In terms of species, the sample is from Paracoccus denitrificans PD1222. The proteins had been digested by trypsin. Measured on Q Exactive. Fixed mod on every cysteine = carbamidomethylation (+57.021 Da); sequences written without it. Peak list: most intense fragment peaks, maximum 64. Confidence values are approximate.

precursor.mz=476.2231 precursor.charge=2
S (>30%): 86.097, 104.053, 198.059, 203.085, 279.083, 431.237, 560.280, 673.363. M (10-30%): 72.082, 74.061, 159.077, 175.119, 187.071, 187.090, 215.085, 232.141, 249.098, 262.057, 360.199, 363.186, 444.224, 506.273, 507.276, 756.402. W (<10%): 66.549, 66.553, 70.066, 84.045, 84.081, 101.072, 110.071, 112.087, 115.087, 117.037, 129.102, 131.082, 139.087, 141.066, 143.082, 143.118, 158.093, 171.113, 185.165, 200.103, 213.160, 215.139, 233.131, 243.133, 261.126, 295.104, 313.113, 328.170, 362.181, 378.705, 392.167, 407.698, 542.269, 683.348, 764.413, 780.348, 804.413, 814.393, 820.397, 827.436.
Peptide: MM(+15.99)LEAQGR, 0.80; else M(+15.99)MLEAQGR, 0.15
Positional isomers that this scan does not fully resolve.
Species: Paracoccus denitrificans
Peak annotations (top candidate): 84.045 (Imm-E-H2O), 86.097 (Imm-L/I), 101.072 (Imm-Q), 104.053 (Imm-M), 112.087 (Imm-R-NH3), 158.093 (y1-NH3), 175.119 (y1), 200.103 (int. AQ), 215.085 (b2-CH4SO), 215.139 (int. LE-CO), 232.141 (y2), 233.131 (int. M(+15.99)L-CO), 243.133 (int. LE), 261.126 (int. M(+15.99)L), 279.083 (b2), 328.170 (b3-CH4SO), 360.199 (y3), 392.167 (b3), 431.237 (y4), 444.224 (precursor-CH4SO 2+), 542.269 (y5-H2O), 560.280 (y5), 673.363 (y6), 756.402 (y7-CH4SO), 820.397 (y7)